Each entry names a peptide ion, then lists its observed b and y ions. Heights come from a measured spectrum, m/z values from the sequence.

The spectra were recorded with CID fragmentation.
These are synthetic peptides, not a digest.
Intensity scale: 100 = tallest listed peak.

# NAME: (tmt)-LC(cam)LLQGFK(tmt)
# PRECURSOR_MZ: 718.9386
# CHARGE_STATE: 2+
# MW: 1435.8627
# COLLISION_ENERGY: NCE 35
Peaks
343.254 [36] [b1]
376.276 [50] [y1]
503.285 [61] [b2]
523.344 [21] [y2]
580.366 [100] [y3]
616.369 [79] [b3]
708.424 [50] [y4]
729.453 [57] [b4]
821.508 [71] [y5]
857.512 [71] [b5]
914.533 [29] [b6]
934.592 [39] [y6]
1061.602 [32] [b7]
1094.623 [93] [y7]
END

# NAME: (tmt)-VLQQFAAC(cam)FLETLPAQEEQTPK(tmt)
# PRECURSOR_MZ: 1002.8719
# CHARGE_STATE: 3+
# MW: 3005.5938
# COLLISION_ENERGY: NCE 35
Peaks
329.239 [3] [b1]
376.276 [13] [y1]
442.323 [3] [b2]
473.328 [77] [y2]
544.793 [1] [y7^2+]
570.381 [4] [b3]
574.376 [19] [y3]
580.311 [1] [y8^2+]
628.838 [23] [y9^2+]
685.380 [11] [y10^2+]
698.440 [4] [b4]
702.435 [8] [y4]
735.904 [4] [y11^2+]
800.425 [3] [y12^2+]
831.477 [8] [y5]
845.508 [5] [b5]
856.967 [1] [y13^2+]
916.545 [13] [b6]
930.501 [5] [y14^2+]
960.520 [13] [y6]
987.582 [20] [b7]
1046.035 [1] [y16^2+]
1088.578 [13] [y7]
1147.613 [13] [b8]
1159.616 [4] [y8]
1256.668 [100] [y9]
1294.682 [9] [b9]
1339.688 [1] [y21^2+]
1369.752 [5] [y10]
1407.766 [5] [b10]
1470.800 [1] [y11]
1536.808 [7] [b11]
1637.856 [5] [b12]
1750.940 [24] [b13]
1847.993 [3] [b14]
1919.030 [1] [b15]
END

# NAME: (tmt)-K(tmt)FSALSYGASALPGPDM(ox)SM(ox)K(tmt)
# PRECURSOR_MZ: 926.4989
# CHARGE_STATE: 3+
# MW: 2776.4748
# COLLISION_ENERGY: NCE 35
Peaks
562.270 [22] [y8^2+]
618.812 [2] [y9^2+]
656.887 [1] [b8^2+]
692.405 [5] [b9^2+]
735.922 [4] [b10^2+]
757.379 [2] [y4]
771.440 [27] [b11^2+]
827.982 [100] [b12^2+]
872.406 [2] [y5]
876.508 [3] [b13^2+]
905.019 [4] [b14^2+]
969.458 [1] [y6]
1026.480 [2] [y7]
1123.532 [39] [y8]
1236.617 [3] [y9]
1541.873 [2] [b11]
1654.957 [7] [b12]
END

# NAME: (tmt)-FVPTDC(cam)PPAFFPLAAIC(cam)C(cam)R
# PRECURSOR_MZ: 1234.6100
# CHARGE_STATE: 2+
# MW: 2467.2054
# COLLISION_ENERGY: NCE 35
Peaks
377.239 [18] [b1]
476.307 [48] [b2]
495.180 [3] [y3]
573.360 [2] [b3]
608.264 [4] [y4]
674.407 [6] [b4]
679.301 [8] [y5]
750.339 [6] [y6]
760.381 [11] [y13^2+]
789.434 [100] [b5]
863.423 [5] [y7]
948.434 [1] [y16^2+]
949.465 [25] [b6]
960.475 [31] [y8]
996.960 [9] [y17^2+]
1046.518 [10] [b7]
1107.544 [16] [y9]
1214.608 [7] [b9]
1254.612 [7] [y10]
1325.649 [2] [y11]
1361.676 [11] [b10]
1422.702 [12] [y12]
1508.745 [15] [b11]
1519.755 [42] [y13]
1605.797 [1] [b12]
1679.786 [93] [y14]
1718.881 [3] [b13]
1789.918 [4] [b14]
1794.812 [4] [y15]
1860.956 [2] [b15]
1974.040 [3] [b16]
1992.913 [54] [y17]
END

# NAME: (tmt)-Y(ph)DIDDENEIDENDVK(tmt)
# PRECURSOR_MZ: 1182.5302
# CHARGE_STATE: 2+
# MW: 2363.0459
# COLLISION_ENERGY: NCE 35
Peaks
376.276 [18] [y1]
473.200 [9] [b1]
475.344 [54] [y2]
588.227 [45] [b2]
590.371 [9] [y3]
652.830 [2] [y9^2+]
701.311 [9] [b3]
704.414 [15] [y4]
717.352 [1] [y10^2+]
774.865 [1] [y11^2+]
816.338 [91] [b4]
832.378 [2] [y12^2+]
833.457 [70] [y5]
888.920 [3] [y13^2+]
931.365 [100] [b5]
946.434 [3] [y14^2+]
948.484 [37] [y6]
1060.407 [21] [b6]
1061.568 [29] [y7]
1174.450 [2] [b7]
1190.610 [6] [y8]
1303.493 [23] [b8]
1304.653 [28] [y9]
1416.577 [38] [b9]
1433.696 [58] [y10]
1531.604 [75] [b10]
1548.723 [43] [y11]
1660.646 [9] [b11]
1663.750 [10] [y12]
1774.689 [6] [b12]
1776.834 [20] [y13]
1889.716 [35] [b13]
1891.861 [11] [y14]
1988.785 [12] [b14]
END

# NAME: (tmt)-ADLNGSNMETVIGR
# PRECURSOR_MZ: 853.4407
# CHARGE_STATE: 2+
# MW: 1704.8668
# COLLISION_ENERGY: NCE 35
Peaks
301.207 [13] [b1]
345.224 [7] [y3]
416.234 [100] [b2]
444.293 [6] [y4]
529.318 [20] [b3]
545.341 [42] [y5]
643.361 [33] [b4]
674.383 [8] [y6]
700.383 [14] [b5]
787.415 [15] [b6]
805.424 [12] [y7]
901.458 [30] [b7]
919.467 [11] [y8]
1006.499 [13] [y9]
1032.498 [16] [b8]
1063.520 [36] [y10]
1161.541 [40] [b9]
1177.563 [39] [y11]
1262.588 [13] [b10]
1290.647 [88] [y12]
1361.657 [16] [b11]
1405.674 [24] [y13]
1474.741 [9] [b12]
1531.762 [13] [b13]
END

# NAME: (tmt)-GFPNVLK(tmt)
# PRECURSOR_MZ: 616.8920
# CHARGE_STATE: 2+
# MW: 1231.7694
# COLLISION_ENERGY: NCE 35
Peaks
287.192 [29] [b1]
376.276 [32] [y1]
400.266 [2] [y5^2+]
434.260 [61] [b2]
473.800 [2] [y6^2+]
489.360 [27] [y2]
531.313 [1] [b3]
588.428 [8] [y3]
645.356 [12] [b4]
702.471 [7] [y4]
744.424 [18] [b5]
799.524 [100] [y5]
857.508 [19] [b6]
946.592 [8] [y6]
END

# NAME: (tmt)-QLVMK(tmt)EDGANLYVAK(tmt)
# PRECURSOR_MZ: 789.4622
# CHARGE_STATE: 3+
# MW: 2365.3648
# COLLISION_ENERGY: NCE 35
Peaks
358.229 [7] [b1]
376.276 [14] [y1]
447.313 [16] [y2]
471.313 [5] [b2]
529.843 [7] [b5^2+]
532.819 [1] [y8^2+]
546.381 [18] [y3]
570.381 [6] [b3]
594.365 [9] [b6^2+]
651.878 [100] [b7^2+]
654.854 [1] [y10^2+]
680.389 [6] [b8^2+]
701.422 [6] [b4]
709.445 [23] [y4]
715.908 [14] [b9^2+]
772.929 [33] [b10^2+]
822.529 [6] [y5]
829.471 [40] [b11^2+]
833.482 [6] [y11^2+]
899.003 [10] [y12^2+]
911.003 [29] [b12^2+]
936.572 [8] [y6]
948.537 [13] [y13^2+]
960.537 [17] [b13^2+]
996.055 [10] [b14^2+]
1005.079 [9] [y14^2+]
1007.609 [2] [y7]
1058.680 [2] [b5]
1064.630 [31] [y8]
1179.657 [3] [y9]
1302.749 [3] [b7]
1308.700 [1] [y10]
END

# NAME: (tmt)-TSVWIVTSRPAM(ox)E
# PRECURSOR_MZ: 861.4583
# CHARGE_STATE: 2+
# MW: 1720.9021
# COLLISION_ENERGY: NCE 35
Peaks
463.186 [33] [y4]
517.318 [67] [b3]
630.369 [100] [b9^2+]
703.398 [100] [b4]
714.414 [100] [b11^2+]
787.932 [67] [b12^2+]
807.367 [100] [y7]
816.482 [100] [b5]
906.435 [67] [y8]
915.550 [67] [b6]
1016.598 [33] [b7]
1019.519 [33] [y9]
1205.598 [67] [y10]
1259.731 [67] [b9]
END

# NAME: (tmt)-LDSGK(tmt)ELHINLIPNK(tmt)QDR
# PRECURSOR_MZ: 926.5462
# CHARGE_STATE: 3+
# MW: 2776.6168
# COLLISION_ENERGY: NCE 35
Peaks
343.254 [3] [b1]
388.235 [1] [y4^2+]
418.204 [1] [y3]
445.256 [1] [y5^2+]
458.281 [23] [b2]
480.300 [2] [b5^2+]
493.783 [12] [y6^2+]
545.313 [22] [b3]
550.325 [3] [y7^2+]
601.363 [17] [b7^2+]
602.335 [3] [b4]
606.867 [2] [y8^2+]
663.888 [3] [y9^2+]
669.893 [45] [b8^2+]
720.430 [4] [y10^2+]
726.435 [33] [b9^2+]
775.462 [13] [y4]
783.456 [75] [b10^2+]
788.960 [10] [y11^2+]
839.998 [78] [b11^2+]
845.502 [22] [y12^2+]
889.505 [4] [y5]
896.540 [77] [b12^2+]
945.067 [1] [b13^2+]
959.593 [5] [b5]
986.558 [96] [y6]
1088.635 [17] [b6]
1099.642 [16] [y7]
1117.163 [5] [y15^2+]
1160.679 [49] [y16^2+]
1180.717 [4] [b15^2+]
1201.719 [11] [b7]
1212.726 [8] [y8]
1218.192 [10] [y17^2+]
1244.746 [3] [b16^2+]
1302.260 [100] [b17^2+]
1326.769 [27] [y9]
1338.778 [4] [b8]
1439.853 [10] [y10]
1451.862 [2] [b9]
1565.905 [6] [b10]
1576.912 [5] [y11]
1678.989 [6] [b11]
1689.996 [2] [y12]
1792.073 [6] [b12]
END

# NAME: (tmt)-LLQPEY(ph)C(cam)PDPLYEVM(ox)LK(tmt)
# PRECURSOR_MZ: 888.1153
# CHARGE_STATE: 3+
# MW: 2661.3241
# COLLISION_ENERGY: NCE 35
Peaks
343.254 [15] [b1]
368.235 [5] [y4^2+]
376.276 [95] [y1]
432.757 [4] [y5^2+]
456.338 [17] [b2]
489.360 [51] [y2]
514.288 [15] [y6^2+]
570.830 [5] [y7^2+]
584.397 [50] [b3]
619.357 [68] [y8^2+]
636.395 [71] [y3]
676.870 [8] [y9^2+]
681.450 [10] [b4]
725.397 [50] [y10^2+]
735.464 [50] [y4]
805.412 [48] [y11^2+]
810.492 [33] [b5]
864.506 [100] [y5]
926.927 [13] [y12^2+]
991.448 [7] [y13^2+]
1027.570 [35] [y6]
1039.974 [22] [y14^2+]
1053.522 [54] [b6]
1104.004 [8] [y15^2+]
1140.654 [7] [y7]
1160.546 [11] [y16^2+]
1213.553 [50] [b7]
1237.706 [14] [y8]
1310.605 [1] [b8]
1352.733 [2] [y9]
1425.632 [65] [b9]
1449.786 [3] [y10]
1609.817 [1] [y11]
1635.769 [16] [b11]
1798.832 [7] [b12]
1927.875 [3] [b13]
END